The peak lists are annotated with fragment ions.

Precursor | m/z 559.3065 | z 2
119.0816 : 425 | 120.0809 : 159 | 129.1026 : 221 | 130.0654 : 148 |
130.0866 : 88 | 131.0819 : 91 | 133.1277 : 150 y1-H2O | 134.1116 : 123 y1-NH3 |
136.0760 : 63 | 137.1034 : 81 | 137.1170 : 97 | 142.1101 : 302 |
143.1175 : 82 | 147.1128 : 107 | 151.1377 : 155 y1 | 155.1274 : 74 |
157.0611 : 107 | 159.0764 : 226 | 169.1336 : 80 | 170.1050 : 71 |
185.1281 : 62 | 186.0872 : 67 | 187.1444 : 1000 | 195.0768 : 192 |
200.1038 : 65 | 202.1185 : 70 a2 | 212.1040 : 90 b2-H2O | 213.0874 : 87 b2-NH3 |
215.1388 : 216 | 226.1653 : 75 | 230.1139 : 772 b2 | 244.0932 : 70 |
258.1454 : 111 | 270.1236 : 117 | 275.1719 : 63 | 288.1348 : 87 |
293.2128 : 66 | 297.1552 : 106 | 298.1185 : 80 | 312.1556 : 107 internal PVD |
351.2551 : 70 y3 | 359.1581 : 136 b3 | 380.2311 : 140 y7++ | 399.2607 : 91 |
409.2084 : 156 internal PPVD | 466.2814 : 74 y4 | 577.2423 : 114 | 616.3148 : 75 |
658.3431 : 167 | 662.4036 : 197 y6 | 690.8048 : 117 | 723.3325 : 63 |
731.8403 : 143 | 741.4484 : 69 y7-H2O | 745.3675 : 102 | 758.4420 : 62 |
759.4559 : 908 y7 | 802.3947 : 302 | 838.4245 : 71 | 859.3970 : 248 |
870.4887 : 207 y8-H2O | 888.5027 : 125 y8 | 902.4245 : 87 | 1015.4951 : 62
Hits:
1. TQEPPVDLSK[+4.0251], probability 0.99
Calculated monoisotopic mass: 1116.5965 Da | Share of listed intensity explained: 36% | Backbone bonds with an ion: 6 of 9 | Measured neutral mass: 1116.598 Da

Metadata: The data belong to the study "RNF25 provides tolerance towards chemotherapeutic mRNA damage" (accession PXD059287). Source species: Homo sapiens. The enzyme used for digestion was trypsin. The peptide ions were fragmented by HCD; the mass spectrometer was Q Exactive Plus.